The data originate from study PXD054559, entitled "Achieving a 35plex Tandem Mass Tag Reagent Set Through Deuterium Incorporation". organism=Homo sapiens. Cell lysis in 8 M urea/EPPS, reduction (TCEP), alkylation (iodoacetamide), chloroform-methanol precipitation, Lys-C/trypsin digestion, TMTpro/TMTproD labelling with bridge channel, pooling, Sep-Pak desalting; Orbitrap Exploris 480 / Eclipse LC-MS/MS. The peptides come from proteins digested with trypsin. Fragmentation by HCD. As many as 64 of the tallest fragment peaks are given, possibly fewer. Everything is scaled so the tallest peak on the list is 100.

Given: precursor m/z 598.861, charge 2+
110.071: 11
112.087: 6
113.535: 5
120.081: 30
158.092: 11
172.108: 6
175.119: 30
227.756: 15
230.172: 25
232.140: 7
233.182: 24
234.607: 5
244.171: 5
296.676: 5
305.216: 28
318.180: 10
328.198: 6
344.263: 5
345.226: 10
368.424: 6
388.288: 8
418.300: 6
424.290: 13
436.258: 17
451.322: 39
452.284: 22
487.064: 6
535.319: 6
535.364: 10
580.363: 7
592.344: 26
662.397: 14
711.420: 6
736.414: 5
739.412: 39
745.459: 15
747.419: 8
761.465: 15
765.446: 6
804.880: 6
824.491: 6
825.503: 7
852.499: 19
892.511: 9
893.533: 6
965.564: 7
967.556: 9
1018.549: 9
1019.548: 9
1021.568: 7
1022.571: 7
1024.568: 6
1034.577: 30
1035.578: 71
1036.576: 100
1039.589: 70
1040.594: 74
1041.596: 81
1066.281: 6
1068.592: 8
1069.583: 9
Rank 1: (tmtpro)-MVGFIIGR
Confidence: high, 99%
Also possible: none in contention
PTMs: a TMTpro tag on the N-terminus | Monoisotopic mass: 1195.7072 Da | Share of listed intensity explained: 26% | Residues whose order the peaks leave open: none
Annotation: y1 +R (175.12), y2 +G (232.14), y3 +I (345.23), y6 +GFI (662.40), y7 +V (761.47), b1 +(tmtpro)-M (436.26), b2 +V (535.32), b3 +G (592.34), b4 +F (739.41), b5 +I (852.50), y1-NH3 (158.09), y3-NH3 (328.20), a4 (711.42), int(GFI) (318.18), imm. R-NH3 (112.09), imm. F (120.08), whole tag (305.22)